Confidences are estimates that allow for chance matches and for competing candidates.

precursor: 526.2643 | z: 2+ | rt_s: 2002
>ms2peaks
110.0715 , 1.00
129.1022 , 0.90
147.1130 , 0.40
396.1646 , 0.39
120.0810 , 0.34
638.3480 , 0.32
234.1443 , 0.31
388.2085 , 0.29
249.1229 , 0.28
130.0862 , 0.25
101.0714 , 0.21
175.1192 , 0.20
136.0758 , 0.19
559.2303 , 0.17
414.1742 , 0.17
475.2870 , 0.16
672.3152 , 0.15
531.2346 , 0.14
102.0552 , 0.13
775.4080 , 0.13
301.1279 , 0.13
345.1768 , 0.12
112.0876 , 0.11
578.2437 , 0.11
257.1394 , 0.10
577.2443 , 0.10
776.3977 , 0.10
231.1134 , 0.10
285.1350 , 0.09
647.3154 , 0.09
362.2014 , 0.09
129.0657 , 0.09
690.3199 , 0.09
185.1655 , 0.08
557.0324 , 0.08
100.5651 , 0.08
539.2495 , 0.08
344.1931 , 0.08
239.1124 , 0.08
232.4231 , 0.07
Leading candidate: EFHYIQSK (confidence 99%)
Precursor mass error: +0.6 ppm
Backbone bonds with an ion: 6 of 7
Protein's organism: Homo sapiens
Measured neutral mass: 1050.514 Da
Ions assigned: [(110.0715, "imm H"), (129.1022, "y1-H2O"), (147.1130, "y1"), (396.1646, "b3-H2O"), (120.0810, "imm F"), (638.3480, "y5"), (234.1443, "y2"), (388.2085, "y6++"), (249.1229, "a2"), (130.0862, "y1-NH3"), (101.0714, "imm Q"), (136.0758, "imm Y"), (559.2303, "b4-H2O"), (414.1742, "b3"), (475.2870, "y4"), (672.3152, "b5-H2O"), (102.0552, "a1"), (775.4080, "y6"), (301.1279, "int HY"), (345.1768, "y3-NH3"), (257.1394, "int FH-CO"), (577.2443, "b4"), (285.1350, "int FH"), (362.2014, "y3"), (690.3199, "b5"), (344.1931, "y3-H2O")]

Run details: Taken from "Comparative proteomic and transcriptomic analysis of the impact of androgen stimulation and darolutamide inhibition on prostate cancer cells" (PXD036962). Sampled organism(s): Homo sapiens. Sample details: strain: VCaP; material: prostate cancer cell line. Digest: trypsin. Acquired on Q Exactive Plus with HCD.